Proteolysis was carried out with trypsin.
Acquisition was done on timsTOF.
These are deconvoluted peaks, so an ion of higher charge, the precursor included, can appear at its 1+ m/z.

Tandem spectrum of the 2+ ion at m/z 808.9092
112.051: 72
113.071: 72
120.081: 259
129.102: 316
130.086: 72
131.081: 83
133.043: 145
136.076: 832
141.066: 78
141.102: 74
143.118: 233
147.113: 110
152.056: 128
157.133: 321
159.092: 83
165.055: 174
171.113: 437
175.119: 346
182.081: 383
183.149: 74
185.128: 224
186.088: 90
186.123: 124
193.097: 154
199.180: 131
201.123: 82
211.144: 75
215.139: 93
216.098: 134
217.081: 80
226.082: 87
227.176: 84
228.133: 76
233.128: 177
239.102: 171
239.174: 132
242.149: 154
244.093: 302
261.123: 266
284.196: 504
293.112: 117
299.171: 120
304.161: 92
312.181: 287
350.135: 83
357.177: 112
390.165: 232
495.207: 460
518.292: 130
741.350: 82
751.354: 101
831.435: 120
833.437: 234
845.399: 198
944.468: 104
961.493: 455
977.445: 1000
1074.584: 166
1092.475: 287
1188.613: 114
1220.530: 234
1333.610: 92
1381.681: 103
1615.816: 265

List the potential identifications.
{"VALLQDPEFYEHR": 0.99}

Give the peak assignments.
- y1, 175.119
- y2, 312.181
- y5, 751.354
- y7, 977.445
- y8, 1092.475
- y9, 1220.530
- y10, 1333.610
- b2, 171.113
- b3, 284.196
- a2, 143.118
- internal LQD, 357.177
- immonium F, 120.081
- immonium Y, 136.076

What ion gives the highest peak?
Peak m/z 977.445 -> y7: the last 7 residues (PEFYEHR), charge 1+.

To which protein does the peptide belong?
Bifunctional 3'-phosphoadenosine 5'-phosphosulfate synthase 2 (Papss2, O88428), residues 331 to 343; the same sequence is also encoded elsewhere (other genes: 1).